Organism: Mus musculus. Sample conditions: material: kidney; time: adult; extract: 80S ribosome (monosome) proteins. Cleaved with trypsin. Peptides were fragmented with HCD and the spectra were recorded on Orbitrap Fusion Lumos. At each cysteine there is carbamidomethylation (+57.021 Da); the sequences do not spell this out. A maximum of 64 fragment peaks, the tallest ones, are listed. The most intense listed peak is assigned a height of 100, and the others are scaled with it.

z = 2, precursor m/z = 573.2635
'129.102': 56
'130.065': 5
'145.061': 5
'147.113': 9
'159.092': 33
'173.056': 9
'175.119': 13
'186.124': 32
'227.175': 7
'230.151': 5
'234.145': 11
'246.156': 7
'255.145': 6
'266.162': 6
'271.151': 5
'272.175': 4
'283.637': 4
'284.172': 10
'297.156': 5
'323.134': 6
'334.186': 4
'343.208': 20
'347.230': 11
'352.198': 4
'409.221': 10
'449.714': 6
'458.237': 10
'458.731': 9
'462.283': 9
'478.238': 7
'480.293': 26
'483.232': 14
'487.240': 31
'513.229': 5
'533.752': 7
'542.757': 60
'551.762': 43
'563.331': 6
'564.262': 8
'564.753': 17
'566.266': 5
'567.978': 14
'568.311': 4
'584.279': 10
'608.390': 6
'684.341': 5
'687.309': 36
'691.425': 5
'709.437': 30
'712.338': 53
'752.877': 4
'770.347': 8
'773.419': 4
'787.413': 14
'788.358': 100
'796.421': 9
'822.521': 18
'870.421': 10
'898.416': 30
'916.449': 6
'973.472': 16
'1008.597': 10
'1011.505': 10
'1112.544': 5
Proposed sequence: [+43.0058]-EGKTDYYAR
Certainty: fairly confident, 85%
Close rivals: anything else (doubtful, 15%)
Chemical formula: C49H72N14O18
Monoisotopic mass: 1144.5149 Da
Mass error: -2.1 ppm
Backbone bonds with an ion: 7 of 8
Taxon: Mus musculus
Observed mass: 1144.512 Da
Identified fragments:
a1: 145.06
b1: 173.06
y1: 175.12
y2: 246.16
y3: 409.22
y7++: 458.73
y8-H2O++: 478.24
y8++: 487.24
prec-H2O++: 564.26
prec-NH3++: 564.75
y5: 687.31
y6-H2O: 770.35
y6: 788.36
y7: 916.45
y8: 973.47